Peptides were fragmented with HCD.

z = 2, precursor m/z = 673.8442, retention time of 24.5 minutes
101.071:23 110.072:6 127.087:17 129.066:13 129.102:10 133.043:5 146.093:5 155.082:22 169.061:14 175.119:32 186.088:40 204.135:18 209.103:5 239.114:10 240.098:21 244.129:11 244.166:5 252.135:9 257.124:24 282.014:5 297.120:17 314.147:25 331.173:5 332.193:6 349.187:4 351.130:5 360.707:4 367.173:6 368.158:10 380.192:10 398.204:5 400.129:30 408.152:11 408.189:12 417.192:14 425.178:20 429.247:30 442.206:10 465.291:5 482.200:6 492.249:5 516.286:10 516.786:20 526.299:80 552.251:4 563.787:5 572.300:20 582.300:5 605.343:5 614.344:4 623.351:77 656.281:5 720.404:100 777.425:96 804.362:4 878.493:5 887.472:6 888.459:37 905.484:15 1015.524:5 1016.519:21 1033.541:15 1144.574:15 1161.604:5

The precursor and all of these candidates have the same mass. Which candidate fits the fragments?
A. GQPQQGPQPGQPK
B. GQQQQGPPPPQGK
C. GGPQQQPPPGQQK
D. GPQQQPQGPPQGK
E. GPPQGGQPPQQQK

Candidate B: GQQQQGPPPPQGK.

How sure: very high, 99%
Marked peaks: 101.071 (imm(Q)), 127.087 (int(GP-28)), 129.102 (y1-18), 155.082 (int(GP)), 169.061 (b2-17), 186.088 (b2), 204.135 (y2), 252.135 (int(GPP)), 257.124 (int(QQ)), 297.120 (b3-17), 314.147 (b3), 332.193 (y3), 349.187 (int(GPPP)), 360.707 (y7^2+), 380.192 (int(QGPP)), 425.178 (b4-17), 429.247 (y4), 442.206 (b4), 526.299 (y5), 552.251 (b5-18), 623.351 (y6), 720.404 (y7), 777.425 (y8), 804.362 (b8-17), 888.459 (y9-17), 905.484 (y9), 1016.519 (y10-17), 1033.541 (y10), 1144.574 (y11-17), 1161.604 (y11)